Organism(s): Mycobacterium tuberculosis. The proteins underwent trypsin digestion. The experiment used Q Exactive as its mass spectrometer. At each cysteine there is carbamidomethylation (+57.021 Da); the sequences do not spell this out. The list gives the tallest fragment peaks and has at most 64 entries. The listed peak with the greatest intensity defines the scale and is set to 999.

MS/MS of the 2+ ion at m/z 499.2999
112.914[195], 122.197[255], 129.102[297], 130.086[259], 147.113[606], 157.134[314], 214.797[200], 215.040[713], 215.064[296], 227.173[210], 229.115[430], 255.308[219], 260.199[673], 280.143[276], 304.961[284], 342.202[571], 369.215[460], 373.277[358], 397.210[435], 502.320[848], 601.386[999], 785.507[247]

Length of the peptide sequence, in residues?
The peptide has 9 residues.

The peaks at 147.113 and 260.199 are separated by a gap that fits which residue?
Peak-to-peak difference 113.086; matches leucine or isoleucine (L/I), residue mass 113.084.

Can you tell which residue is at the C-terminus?
K = lysine.

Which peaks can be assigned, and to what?
129.10 = y1-H2O; 130.09 = y1-NH3; 147.11 = y1; 227.17 = int(LL); 229.12 = int(VE); 260.20 = y2; 342.20 = int(LVE); 373.28 = y3; 397.21 = b4; 502.32 = y4; 601.39 = y5; 785.51 = y7

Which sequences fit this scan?
1) (pyro)-QTALVELLK, probability 99%

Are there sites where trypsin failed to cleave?
There are none.

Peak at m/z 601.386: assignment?
m/z 601.386 is labelled y5, which refers to the last 5 residues (VELLK), charge 1+.

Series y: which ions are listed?
y1, y2, y3, y4, y5 and y7.